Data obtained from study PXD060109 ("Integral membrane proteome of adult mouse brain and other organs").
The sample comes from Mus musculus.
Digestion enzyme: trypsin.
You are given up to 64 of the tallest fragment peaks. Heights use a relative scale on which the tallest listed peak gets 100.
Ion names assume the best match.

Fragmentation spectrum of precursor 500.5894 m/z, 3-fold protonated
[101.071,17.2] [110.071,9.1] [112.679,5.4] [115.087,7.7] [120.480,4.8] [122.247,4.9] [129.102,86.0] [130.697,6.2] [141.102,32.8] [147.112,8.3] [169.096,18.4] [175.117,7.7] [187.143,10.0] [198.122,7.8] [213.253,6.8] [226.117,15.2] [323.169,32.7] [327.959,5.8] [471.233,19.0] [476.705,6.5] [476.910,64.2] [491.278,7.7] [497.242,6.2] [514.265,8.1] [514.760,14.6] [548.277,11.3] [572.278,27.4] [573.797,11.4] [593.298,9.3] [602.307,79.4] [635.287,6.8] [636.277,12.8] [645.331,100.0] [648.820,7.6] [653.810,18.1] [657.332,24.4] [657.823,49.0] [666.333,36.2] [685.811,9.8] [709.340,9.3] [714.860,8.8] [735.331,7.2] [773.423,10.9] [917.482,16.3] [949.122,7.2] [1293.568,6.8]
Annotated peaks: [(175.117, "y1"), (548.277, "y5"), (645.331, "y6"), (323.169, "y6++"), (773.423, "y7"), (917.482, "y9"), (573.797, "y11++"), (602.307, "y12++"), (666.333, "y13++"), (714.860, "y14++"), (476.910, "y14+++"), (169.096, "b2"), (514.265, "y10-H2O++"), (514.760, "y10-NH3++"), (593.298, "y12-H2O++"), (657.332, "y13-H2O++"), (657.823, "y13-NH3++"), (141.102, "a2"), (198.122, "int PQ-CO"), (226.117, "int PQ"), (101.071, "immonium Q")]
Proposed sequence: APQGTQGSKPAQSSR [0.99]
Mods: none
Chemical formula: C60H102N22O23
Share of listed intensity explained: 65%
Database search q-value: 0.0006
From protein: Uncharacterized protein C1orf198 homolog (Q8C3W1)
Protein positions: 159-173
Observed mass: 1498.746 Da
Order taken from the database: T5-Q6, G7-S8, A11-S14